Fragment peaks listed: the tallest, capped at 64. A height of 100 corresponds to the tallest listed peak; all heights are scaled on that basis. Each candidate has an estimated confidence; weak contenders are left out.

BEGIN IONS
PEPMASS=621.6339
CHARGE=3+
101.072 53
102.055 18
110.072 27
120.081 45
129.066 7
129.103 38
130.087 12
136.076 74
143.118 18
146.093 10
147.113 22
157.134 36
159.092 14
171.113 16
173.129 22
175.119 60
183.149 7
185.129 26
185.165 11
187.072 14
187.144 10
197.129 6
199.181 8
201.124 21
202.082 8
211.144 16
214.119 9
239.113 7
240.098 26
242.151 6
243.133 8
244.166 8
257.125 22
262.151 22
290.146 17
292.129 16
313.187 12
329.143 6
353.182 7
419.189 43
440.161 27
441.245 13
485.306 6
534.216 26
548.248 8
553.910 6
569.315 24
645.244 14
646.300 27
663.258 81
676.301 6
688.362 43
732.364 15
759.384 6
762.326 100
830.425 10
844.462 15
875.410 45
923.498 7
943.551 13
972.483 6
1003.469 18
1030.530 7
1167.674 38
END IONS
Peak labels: {"175.12": "y1", "290.15": "y2", "419.19": "y3", "534.22": "y4", "663.26": "y5", "762.33": "y6", "875.41": "y7", "1003.47": "y8", "185.13": "b2", "313.19": "b3", "441.25": "b4", "732.36": "b6", "645.24": "y5-H2O", "157.13": "a2", "242.15": "internal LQ", "257.13": "internal QQ", "292.13": "internal QY", "548.25": "internal QQQY", "101.07": "imm Q", "102.06": "imm E", "136.08": "imm Y"}
Assignment: ALQQQYQQLVEDEDR
Chance of being right: 99%
Molecular formula: C78H123N23O30
Calculated mass: 1861.8806 Da
Cleavages seen: 12 of 14
Order not fixed by the main ion series: A1-L2, Q5-Y6

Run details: The sample was taken from Trypanosoma brucei. Recorded for this sample: material: cells; time: bloodstream form. Protease used: trypsin. Instrument used: Q Exactive. The software merged each recognised isotope cluster into one peak at charge 1.